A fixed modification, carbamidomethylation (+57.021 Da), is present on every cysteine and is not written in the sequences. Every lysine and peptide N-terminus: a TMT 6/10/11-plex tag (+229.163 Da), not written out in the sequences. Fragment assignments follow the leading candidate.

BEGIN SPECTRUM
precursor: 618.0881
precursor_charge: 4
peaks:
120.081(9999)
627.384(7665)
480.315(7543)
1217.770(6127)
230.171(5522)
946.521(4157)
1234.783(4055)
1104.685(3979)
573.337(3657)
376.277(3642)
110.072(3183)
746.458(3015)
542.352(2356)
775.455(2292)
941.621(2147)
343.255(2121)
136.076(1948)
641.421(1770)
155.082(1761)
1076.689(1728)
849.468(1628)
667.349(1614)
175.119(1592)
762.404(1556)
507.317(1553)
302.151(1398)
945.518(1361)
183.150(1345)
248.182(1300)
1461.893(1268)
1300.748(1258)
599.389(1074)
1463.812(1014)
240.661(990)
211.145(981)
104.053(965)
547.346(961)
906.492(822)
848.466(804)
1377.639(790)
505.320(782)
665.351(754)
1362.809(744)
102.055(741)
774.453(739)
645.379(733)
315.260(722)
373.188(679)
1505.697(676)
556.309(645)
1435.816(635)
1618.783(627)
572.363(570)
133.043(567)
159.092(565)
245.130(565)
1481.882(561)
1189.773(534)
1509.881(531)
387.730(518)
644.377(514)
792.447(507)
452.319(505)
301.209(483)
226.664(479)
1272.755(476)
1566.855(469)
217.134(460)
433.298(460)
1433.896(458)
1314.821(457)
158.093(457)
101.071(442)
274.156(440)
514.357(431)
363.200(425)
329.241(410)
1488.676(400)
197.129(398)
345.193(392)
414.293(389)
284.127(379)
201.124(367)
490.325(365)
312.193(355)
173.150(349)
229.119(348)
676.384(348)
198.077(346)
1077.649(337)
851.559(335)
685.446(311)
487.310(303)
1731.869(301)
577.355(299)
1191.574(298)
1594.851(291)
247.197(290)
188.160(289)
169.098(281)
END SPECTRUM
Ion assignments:
101.071,Imm-Q
102.055,Imm-E
104.053,Imm-M
133.043,Imm-C(cam)
136.076,Imm-Y
230.171,cleaved tag
301.209,b1
373.188,y4-NH3(2+)
376.277,y1
414.293,b2
487.310,y2-H2O
505.320,y2
514.357,a4
542.352,b4
641.421,b5
665.351,y3
762.404,y4
851.559,b7
1272.755,a11
1300.748,b11
1377.639,y9
1435.816,a12
1463.812,b12
1488.676,y10-NH3
1505.697,y10
1566.855,a13
1594.851,b13
1618.783,y11
1731.869,y12
Match: AIGAVPLIQGEYMIPCEK, carrying a sodium ion in place of a proton (+21.982 Da) at an undetermined site
How sure: strong
Protein match: Cathepsin D (CTSD, P07339)
Taxon: Homo sapiens

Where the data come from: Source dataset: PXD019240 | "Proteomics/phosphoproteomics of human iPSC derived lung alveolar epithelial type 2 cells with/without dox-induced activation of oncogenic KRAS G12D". This one is from Homo sapiens. Recorded for this sample: strain: iPSC line with NKX2-1 GFP and SFTPC tdTomato reporters; material: iPSC-derived alveolar epithelial type 2 cells; genotype: doxycycline-inducible KRAS G12D in AAVS1; extract: whole proteome; tmt mix: doxycycline vs vehicle. The peptides come from proteins digested with trypsin. The mass spectrometer was Q Exactive HF-X. Fragment m/z values are singly charged equivalents where a charge could be assigned, and as recorded otherwise.